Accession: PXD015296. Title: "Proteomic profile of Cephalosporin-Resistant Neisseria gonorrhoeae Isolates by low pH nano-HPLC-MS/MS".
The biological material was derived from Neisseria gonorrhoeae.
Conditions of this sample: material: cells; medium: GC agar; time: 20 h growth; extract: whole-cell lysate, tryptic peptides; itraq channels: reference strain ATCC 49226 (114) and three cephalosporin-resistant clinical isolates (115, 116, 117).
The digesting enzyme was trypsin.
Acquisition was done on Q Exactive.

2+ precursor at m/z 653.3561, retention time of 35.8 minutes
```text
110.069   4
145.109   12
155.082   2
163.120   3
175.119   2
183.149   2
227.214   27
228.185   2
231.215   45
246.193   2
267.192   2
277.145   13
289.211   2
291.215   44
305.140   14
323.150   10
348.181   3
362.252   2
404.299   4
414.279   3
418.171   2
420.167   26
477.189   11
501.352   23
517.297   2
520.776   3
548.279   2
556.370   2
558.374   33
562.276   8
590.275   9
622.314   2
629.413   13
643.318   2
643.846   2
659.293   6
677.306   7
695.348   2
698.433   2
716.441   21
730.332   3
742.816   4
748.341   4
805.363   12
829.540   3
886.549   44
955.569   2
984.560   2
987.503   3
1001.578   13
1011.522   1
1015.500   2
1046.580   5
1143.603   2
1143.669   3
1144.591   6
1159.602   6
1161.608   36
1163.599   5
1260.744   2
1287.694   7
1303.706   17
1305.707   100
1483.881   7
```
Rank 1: [iTRAQ4plex]-C[Carbamidomethyl]N[Deamidated]GISAGPIK[iTRAQ4plex] (prob. 0.99)
Modifications: an iTRAQ 4-plex tag on the N-terminus, carbamidomethylation on C1, deamidation on N2 and an iTRAQ 4-plex tag on K10
Monoisotopic mass: 1304.7002 Da
Intensity explained: 65%
Bonds covered: 9 of 9
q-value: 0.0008
Source protein: Enoyl-[acyl-carrier-protein] reductase [NADH] (fabI, A0A1D3INF0)
Protein's organism: Neisseria gonorrhoeae
Residues the ladder does not order: none
Fragment annotation:
| m/z | ion |
|---|---|
| 145.109 | intact tag |
| 155.082 | int GP |
| 277.145 | a1 |
| 291.215 | y1 |
| 305.140 | b1 |
| 404.299 | y2 |
| 420.167 | b2 |
| 477.189 | b3 |
| 501.352 | y3 |
| 558.374 | y4 |
| 562.276 | a4 |
| 590.275 | b4 |
| 629.413 | y5 |
| 659.293 | b5-18 |
| 677.306 | b5 |
| 698.433 | y6-18 |
| 716.441 | y6 |
| 730.332 | b6-18 |
| 748.341 | b6 |
| 805.363 | b7 |
| 886.549 | y8 |
| 987.503 | a9 |
| 1001.578 | y9 |
| 1015.500 | b9 |
| 1305.707 | precursor |